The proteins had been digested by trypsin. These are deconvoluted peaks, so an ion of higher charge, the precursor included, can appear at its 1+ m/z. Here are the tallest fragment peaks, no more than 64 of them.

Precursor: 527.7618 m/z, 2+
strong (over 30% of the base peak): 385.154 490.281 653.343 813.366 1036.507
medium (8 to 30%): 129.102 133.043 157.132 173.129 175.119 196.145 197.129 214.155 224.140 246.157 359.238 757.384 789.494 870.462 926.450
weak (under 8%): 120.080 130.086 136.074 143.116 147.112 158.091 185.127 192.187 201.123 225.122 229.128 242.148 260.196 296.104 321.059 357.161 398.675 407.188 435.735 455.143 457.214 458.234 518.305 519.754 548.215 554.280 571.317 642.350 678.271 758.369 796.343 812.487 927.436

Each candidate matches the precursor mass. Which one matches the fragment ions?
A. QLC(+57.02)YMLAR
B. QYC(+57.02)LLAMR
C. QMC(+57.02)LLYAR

Candidate A: QLC(+57.02)YMLAR. b and y ions matched: 9 for A, 3 for B and 3 for C.

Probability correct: 99%
Marked peaks:
* 133.043 = imm. C(cam)
* 136.074 = imm. Y
* 157.132 = internal-LA-CO
* 158.091 = y1-NH3
* 175.119 = y1
* 185.127 = internal-LA
* 214.155 = a2
* 224.140 = b2-H2O
* 225.122 = b2-NH3
* 229.128 = y2-NH3
* 242.148 = b2
* 246.157 = y2
* 359.238 = y3
* 385.154 = b3-NH3
* 398.675 = y6-NH3^2
* 407.188 = y6^2
* 455.143 = internal-C(+57.02)YM
* 490.281 = y4
* 548.215 = b4-NH3
* 653.343 = y5
* 678.271 = b5-H2O
* 796.343 = y6-NH3
* 813.366 = y6
* 926.450 = y7